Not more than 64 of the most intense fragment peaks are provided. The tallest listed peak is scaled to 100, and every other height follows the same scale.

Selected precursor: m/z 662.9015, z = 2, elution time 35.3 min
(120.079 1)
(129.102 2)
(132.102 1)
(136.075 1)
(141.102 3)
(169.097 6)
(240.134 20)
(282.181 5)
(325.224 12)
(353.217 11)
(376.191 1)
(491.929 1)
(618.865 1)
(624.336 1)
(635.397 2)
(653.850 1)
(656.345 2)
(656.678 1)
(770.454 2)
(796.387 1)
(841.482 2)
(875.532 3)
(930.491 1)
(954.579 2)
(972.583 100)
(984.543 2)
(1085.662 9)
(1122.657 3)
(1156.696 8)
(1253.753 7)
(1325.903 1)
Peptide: APALPSSIRTKAL (99%)
Chemical formula: C59H105N17O17 | Precursor error: +0.8 ppm | Source protein: Polymerase delta-interacting protein 3 (POLDIP3, Q9BY77) | Organism: Homo sapiens | Neutral mass: 1323.788 Da | Residues whose order the peaks leave open: I8-K11
Peak identities: {"132.102": "y1", "875.532": "y8", "972.583": "y9", "1085.662": "y10", "1156.696": "y11", "1253.753": "y12", "169.097": "b2", "240.134": "b3", "353.217": "b4", "624.336": "b7", "1122.657": "b11", "954.579": "y9-H2O", "618.865": "y12-NH3(2+)", "141.102": "a2", "325.224": "a4", "282.181": "int PAL"}

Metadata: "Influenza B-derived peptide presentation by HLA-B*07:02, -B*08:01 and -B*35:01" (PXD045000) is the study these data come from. Sampled organism(s): Homo sapiens. The sample: strain: C1R.B*07:02; material: B-lymphoblastoid cells; genotype: transfected with HLA-B*07:02; treatment: uninfected; extract: HLA class I peptides immunopurified with W6/32 antibody; fraction: pool 6. These are peptides measured without any protease digest. Instrument | Q Exactive.